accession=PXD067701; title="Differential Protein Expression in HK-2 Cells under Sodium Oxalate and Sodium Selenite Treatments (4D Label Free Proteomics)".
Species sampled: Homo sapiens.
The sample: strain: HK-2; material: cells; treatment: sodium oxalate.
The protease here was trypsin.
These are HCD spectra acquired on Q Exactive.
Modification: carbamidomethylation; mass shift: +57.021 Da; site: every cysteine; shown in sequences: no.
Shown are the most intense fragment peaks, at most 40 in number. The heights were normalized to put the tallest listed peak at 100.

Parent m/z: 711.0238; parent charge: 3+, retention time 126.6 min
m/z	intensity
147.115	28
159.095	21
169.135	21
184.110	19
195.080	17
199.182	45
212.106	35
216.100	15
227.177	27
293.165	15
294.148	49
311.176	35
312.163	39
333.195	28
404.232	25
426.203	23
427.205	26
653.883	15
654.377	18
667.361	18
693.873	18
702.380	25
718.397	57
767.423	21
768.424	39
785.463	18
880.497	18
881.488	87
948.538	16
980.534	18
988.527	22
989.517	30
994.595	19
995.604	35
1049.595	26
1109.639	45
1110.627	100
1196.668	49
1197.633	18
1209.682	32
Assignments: b3 = 216.100 | y5++ = 311.176 | y6 = 718.397 | y8 = 980.534
Assignment: ASGGAAGATSLCFVYPLDFAR - 0.50; or none of these - 0.50
Precursor neutral mass: 2130.050 Da